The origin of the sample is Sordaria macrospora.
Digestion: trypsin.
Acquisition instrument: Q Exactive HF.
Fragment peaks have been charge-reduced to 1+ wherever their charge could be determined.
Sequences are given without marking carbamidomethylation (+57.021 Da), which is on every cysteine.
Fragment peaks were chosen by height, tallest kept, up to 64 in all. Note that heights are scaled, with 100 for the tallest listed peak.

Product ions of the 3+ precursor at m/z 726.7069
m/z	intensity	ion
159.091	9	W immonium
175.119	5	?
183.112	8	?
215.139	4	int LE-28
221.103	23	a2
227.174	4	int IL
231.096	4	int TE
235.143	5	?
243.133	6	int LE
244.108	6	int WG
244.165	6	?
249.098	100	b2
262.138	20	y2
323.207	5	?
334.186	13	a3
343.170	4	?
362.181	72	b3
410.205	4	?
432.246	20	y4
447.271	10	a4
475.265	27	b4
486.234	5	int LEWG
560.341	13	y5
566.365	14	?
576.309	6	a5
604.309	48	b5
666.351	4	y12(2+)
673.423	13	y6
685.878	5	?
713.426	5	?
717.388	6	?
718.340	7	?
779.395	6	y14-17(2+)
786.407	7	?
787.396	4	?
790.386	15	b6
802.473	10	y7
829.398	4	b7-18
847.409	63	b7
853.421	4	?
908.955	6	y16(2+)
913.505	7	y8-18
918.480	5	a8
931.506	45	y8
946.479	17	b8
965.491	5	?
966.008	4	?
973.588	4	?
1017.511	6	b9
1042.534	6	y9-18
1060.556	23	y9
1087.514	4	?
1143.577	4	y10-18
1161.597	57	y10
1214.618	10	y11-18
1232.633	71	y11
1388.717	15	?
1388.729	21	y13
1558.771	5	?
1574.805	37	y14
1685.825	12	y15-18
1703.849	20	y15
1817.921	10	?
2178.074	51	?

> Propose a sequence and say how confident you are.
[-17.0265]-QHILEWGVATEEELKGLDK
Match confidence: 0.99
Other candidates: n/a

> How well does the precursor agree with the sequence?
m/z calculated: 726.7074. Resulting error: -0.7 ppm.

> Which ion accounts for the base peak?
m/z 249.098 is labelled b2, which refers to the first 2 residues (QH), charge 1+.

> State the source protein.
Pyruvate dehydrogenase E1 component subunit alpha, mitochondrial (SMACR_05316, A0A8S8ZWJ1), residues 348 to 366.

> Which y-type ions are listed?
y2, y4, y5, y6, y7, y8, y9, y10, y11, y12, y13, y14, y15 and y16.